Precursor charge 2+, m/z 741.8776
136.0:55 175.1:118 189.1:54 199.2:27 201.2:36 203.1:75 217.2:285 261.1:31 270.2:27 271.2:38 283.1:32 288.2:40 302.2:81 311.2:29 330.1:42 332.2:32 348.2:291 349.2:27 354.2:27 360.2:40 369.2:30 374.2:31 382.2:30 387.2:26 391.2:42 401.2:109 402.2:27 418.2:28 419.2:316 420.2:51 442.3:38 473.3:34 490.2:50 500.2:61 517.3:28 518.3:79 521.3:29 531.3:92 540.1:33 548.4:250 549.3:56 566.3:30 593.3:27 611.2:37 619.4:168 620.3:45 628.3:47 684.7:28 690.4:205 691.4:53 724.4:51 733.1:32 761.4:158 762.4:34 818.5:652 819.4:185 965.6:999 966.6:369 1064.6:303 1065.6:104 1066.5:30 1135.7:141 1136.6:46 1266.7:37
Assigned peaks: 175.1 y1, 288.2 y2, 548.4 y4, 619.4 y5, 690.4 y6, 761.4 y7, 818.5 y8, 965.6 y9, 1064.6 y10, 1135.7 y11, 1266.7 y12, 217.2 b2, 348.2 b3, 419.2 b4, 518.3 b5, 270.2 y2-H2O, 271.2 y2-NH3, 531.3 y4-NH3, 199.2 b2-H2O, 330.1 b3-H2O, 401.2 b4-H2O, 500.2 b5-H2O, 189.1 a2, 391.2 a4, 490.2 a5, 733.1 prec-H2O++, 136.0 Y immonium, 420.2 b4 iso1, 549.3 y4 iso1, 620.3 y5 iso1, 691.4 y6 iso1, 762.4 y7 iso1, 819.4 y8 iso1, 966.6 y9 iso1, 1065.6 y10 iso1, 1136.6 y11 iso1
Match: SEMAVFGAAAPYLR
Match probability: 99%
Molecular formula: C67H103N17O19S
Monoisotopic mass: 1481.7337 Da
Backbone bonds with an ion: 11 of 13
From protein: Myosin-7 (MYH7, P12883)
Protein positions: 4-17
Protein's organism: Homo sapiens
Observed mass: 1481.741 Da

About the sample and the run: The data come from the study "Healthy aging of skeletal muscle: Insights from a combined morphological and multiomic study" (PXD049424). The sample under study is from Homo sapiens. The protease here was trypsin. For these measurements the instrument was Orbitrap Fusion Lumos and fragmentation was done by HCD. Fragment masses are of low resolution, good to about 0.5 m/z.